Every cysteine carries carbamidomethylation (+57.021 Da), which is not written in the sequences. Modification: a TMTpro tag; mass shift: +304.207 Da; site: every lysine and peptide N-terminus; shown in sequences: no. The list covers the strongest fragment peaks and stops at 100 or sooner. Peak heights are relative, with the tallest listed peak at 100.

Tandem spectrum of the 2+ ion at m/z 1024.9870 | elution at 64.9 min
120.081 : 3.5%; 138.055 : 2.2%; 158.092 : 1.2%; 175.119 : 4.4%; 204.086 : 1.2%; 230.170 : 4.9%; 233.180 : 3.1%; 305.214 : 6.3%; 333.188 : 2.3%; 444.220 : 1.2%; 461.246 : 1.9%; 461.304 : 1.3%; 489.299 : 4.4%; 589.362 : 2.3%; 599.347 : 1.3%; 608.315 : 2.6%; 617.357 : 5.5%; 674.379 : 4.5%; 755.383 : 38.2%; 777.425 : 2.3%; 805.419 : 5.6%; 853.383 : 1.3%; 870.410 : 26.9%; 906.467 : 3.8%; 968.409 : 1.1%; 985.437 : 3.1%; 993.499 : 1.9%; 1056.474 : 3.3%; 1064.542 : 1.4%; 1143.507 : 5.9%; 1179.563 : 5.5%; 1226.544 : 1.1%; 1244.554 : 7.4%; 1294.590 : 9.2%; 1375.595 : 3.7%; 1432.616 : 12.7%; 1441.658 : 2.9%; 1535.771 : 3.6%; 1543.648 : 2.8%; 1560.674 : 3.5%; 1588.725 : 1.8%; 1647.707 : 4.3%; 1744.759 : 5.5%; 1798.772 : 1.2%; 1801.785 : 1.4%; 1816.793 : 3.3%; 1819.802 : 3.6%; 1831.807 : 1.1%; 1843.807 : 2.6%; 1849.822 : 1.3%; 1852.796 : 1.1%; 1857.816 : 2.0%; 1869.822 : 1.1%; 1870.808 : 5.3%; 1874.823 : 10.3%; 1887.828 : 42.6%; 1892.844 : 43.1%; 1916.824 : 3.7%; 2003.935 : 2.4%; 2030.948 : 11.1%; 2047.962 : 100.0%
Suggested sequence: PSQGMTSADDFFQGTR (0.99)
Mods: only the fixed ones; Theoretical neutral mass: 2047.9594 Da; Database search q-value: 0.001; Neutral mass: 2047.959 Da
Fragment assignments: 175.119 (y1), 333.188 (y3), 461.246 (y4), 608.315 (y5), 755.383 (y6), 870.410 (y7), 985.437 (y8), 1056.474 (y9), 1143.507 (y10), 1244.554 (y11), 1375.595 (y12), 1432.616 (y13), 1560.674 (y14), 1647.707 (y15), 489.299 (b2), 617.357 (b3), 674.379 (b4), 805.419 (b5), 906.467 (b6), 993.499 (b7), 1064.542 (b8), 1179.563 (b9), 1294.590 (b10), 1441.658 (b11), 1588.725 (b12), 158.092 (y1-NH3), 444.220 (y4-NH3), 853.383 (y7-NH3), 968.409 (y8-NH3), 1226.544 (y11-H2O), 1543.648 (y14-NH3), 599.347 (b3-H2O), 1857.816 (b15-NH3), 461.304 (a2), 589.362 (a3), 777.425 (a5), 120.081 (immonium F), 305.214 (cleaved tag)

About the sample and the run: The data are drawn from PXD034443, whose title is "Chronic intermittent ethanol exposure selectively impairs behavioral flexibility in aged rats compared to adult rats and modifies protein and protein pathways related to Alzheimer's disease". Sample origin: Rattus norvegicus. For digestion, trypsin was used. Measurements were performed with Q Exactive HF as the instrument.